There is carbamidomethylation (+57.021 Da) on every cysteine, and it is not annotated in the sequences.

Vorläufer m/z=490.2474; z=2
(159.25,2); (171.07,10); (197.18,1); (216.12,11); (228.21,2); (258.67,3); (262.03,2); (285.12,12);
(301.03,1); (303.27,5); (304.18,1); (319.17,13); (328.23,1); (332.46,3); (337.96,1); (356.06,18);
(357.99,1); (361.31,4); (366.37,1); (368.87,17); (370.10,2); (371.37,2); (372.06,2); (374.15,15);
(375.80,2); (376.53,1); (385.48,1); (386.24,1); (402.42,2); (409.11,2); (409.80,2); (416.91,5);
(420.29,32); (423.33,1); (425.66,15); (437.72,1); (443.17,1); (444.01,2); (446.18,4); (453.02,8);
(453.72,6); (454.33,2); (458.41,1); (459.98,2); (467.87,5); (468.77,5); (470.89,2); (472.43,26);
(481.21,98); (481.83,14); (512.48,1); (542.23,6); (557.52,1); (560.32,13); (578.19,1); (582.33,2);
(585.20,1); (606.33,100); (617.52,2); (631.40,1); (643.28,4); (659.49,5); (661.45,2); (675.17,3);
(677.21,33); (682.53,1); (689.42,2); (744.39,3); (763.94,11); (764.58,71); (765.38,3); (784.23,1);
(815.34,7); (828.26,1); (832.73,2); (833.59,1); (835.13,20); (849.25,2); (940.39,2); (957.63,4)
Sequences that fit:
* SGASAWTTAK | 99%
Mods: none; Precursor error: +3.3 ppm; Matched intensity: 69%; Bond coverage: 6 of 9; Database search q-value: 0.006; Protein match: GmrSD restriction endonucleases C-terminal domain-containing protein (M408DRAFT_52856, A0A0C3AST3); Protein positions: 104-113; Protein's organism: Serendipita vermifera; Order not shown by the fragments: S1-G2, T8-K10
Annotation:
mz,ion
319.17,y3
420.29,y4
606.33,y5
677.21,y6
764.58,y7
835.13,y8
216.12,b3
303.27,b4
374.15,b5
560.32,b6
661.45,b7
659.49,y6-H2O
285.12,b4-H2O
356.06,b5-H2O
542.23,b6-H2O
643.28,b7-H2O
744.39,b8-H2O
815.34,b9-H2O
481.21,parent-H2O²⁺

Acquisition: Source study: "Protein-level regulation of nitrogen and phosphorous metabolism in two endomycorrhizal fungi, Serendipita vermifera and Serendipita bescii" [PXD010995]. Sample species: Serendipita vermifera MAFF 305830. Experimental condition: method: 2D LC-MS/MS, LTQ Orbitrap. Proteolysis was carried out with trypsin. MS2 resolution: low (0.5 m/z tolerance).